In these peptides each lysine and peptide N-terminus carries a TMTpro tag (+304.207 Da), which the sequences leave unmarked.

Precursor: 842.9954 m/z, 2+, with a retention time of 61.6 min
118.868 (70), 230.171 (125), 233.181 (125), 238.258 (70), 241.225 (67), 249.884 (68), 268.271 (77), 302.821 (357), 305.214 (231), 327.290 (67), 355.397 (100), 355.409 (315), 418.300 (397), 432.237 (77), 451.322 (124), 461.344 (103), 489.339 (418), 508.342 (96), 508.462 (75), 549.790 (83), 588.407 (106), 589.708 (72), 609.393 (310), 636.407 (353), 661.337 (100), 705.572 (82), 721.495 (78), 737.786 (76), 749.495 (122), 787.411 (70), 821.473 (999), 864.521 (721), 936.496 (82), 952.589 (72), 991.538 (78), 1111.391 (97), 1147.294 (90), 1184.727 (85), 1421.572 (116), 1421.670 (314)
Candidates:
#1 LAFLDPDTGK, probability 99%
Modifications: only the fixed ones; Error: +4.1 ppm; Protein: PH-interacting protein (Phip, Q8VDD9); Location: 1023-1032; Species: Mus musculus; Stretches of unproven order: P6-D7
Matched peaks:
  821.47 y5
  864.52 b5
  489.34 b2
  418.30 b1
  636.41 b3
  609.39 y3
  305.21 intact tag
  451.32 y1
  749.50 b4
  461.34 a2
  508.34 y2
  936.50 y6
  721.50 a4

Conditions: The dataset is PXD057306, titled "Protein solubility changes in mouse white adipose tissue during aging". The sample material stems from Mus musculus. Cleaved with trypsin. Spectra were acquired by HCD fragmentation; the instrument was Q Exactive HF.